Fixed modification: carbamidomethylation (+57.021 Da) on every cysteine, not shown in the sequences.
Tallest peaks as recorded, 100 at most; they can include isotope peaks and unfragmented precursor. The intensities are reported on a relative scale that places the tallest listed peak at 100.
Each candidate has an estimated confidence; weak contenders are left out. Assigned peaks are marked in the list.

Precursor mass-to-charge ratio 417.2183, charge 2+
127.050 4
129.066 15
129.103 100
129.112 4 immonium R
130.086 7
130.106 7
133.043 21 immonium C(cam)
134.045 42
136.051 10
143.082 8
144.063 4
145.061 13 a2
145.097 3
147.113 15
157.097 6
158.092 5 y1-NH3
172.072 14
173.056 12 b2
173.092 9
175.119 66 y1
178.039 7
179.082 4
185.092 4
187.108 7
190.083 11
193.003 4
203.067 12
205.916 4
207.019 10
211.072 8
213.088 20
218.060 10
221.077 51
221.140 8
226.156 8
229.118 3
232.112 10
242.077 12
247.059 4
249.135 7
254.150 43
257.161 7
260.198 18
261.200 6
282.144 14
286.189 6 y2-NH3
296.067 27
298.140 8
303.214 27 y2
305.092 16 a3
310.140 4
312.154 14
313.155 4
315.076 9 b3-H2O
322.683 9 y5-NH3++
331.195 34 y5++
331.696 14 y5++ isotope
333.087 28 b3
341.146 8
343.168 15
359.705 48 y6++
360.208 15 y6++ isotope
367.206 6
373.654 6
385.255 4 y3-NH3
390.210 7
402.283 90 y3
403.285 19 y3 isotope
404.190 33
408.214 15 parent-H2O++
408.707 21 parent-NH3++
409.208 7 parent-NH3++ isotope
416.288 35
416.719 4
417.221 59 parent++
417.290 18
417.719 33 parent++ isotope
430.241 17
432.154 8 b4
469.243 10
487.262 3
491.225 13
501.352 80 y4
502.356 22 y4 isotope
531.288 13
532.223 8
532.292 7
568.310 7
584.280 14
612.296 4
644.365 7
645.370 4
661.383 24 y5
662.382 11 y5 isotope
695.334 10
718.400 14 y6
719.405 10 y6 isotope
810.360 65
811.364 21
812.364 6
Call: N[+0.9840]GCVVKR (confidence 0.99)
Chemical formula: C33H60N12O11S
Error: -0.6 ppm
Explained intensity: 44%
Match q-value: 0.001
Protein: Phospholipid hydroperoxide glutathione peroxidase GPX4 (GPX4, P36969)
Protein's organism: Homo sapiens
Measured neutral mass: 832.422 Da

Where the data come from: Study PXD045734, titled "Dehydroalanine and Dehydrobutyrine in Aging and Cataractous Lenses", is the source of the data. Organism(s): Homo sapiens. Conditions of this sample: material: lens fiber cells; extract: urea-insoluble fraction. Digestion of the proteins employed trypsin. The spectra come from Q Exactive, and fragmentation was by HCD.